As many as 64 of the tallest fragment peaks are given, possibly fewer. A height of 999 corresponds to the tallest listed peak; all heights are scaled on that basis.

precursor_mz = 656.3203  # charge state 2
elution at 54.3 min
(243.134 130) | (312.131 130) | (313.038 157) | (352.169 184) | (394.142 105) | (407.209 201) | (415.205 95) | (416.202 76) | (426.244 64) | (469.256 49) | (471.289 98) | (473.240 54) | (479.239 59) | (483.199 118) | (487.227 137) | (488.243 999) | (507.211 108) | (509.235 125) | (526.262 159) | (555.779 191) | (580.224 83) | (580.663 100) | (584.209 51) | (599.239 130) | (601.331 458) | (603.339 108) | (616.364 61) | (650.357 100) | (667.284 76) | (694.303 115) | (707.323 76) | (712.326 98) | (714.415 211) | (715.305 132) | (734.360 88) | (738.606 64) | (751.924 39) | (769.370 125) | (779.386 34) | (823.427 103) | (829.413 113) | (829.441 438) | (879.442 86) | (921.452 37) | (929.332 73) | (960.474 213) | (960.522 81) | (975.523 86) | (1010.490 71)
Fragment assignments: 352.17 is b3, 394.14 is FMD internal, 473.24 is MDLI internal, 483.20 is b4, 488.24 is y4, 580.22 is b5-H2O, 601.33 is y5, 714.42 is y6, 829.44 is y7, 921.45 is b8, 960.47 is y8
Best candidate: FGFMDLIPTDR - confident, 99%
Modifications: none
Chemical formula: C60H90N14O17S
Calculated mass: 1310.6329 Da
Share of listed intensity explained: 43%
Protein match: Formamidopyrimidine-DNA glycosylase (mutM, B8GVY4)
Taxon: Caulobacter vibrioides
Precursor neutral mass: 1310.626 Da
Stretches of unproven order: F1-F3, T9-R11

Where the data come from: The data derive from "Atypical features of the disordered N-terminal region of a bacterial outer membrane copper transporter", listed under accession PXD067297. Derived from Caulobacter vibrioides NA1000. Recorded for this sample: strain: NA1000; medium: PYE. Proteins were proteolysed with trypsin. Instrument = timsTOF Pro.